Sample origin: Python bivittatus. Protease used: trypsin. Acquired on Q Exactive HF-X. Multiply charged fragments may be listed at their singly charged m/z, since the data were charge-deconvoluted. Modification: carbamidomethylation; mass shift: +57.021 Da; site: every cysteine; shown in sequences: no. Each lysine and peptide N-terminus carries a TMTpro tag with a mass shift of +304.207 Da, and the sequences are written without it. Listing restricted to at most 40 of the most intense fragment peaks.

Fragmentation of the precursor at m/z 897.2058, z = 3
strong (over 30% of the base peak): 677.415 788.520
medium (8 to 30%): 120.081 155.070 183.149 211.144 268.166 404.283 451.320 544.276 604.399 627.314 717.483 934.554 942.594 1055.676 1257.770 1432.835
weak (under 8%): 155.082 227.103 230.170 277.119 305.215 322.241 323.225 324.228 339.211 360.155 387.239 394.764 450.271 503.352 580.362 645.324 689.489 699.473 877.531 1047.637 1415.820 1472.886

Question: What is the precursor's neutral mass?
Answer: 2688.596 Da [(m/z − 1.00728) × 3].

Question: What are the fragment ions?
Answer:
  120.081 immonium F
  155.082 internal-PG
  183.149 internal-PL-CO
  211.144 internal-PL
  227.103 internal-PE
  268.166 internal-PGL
  277.119 internal-FE
  305.215 whole tag
  324.228 internal-PLL
  339.211 y3²⁺
  387.239 y4-NH3²⁺
  404.283 b1
  451.320 y1
  503.352 b2
  544.276 internal-PGLFE
  580.362 y2
  604.399 b3
  645.324 internal-PGLFET
  677.415 y3
  689.489 a4
  699.473 b4-H2O
  717.483 b4
  788.520 b5
  877.531 y5
  934.554 y6
  942.594 b7
  1047.637 y7
  1055.676 b8
  1257.770 y9
  1432.835 b11

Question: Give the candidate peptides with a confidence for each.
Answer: VVTIAPGLFETPLLGSLPEK [99%]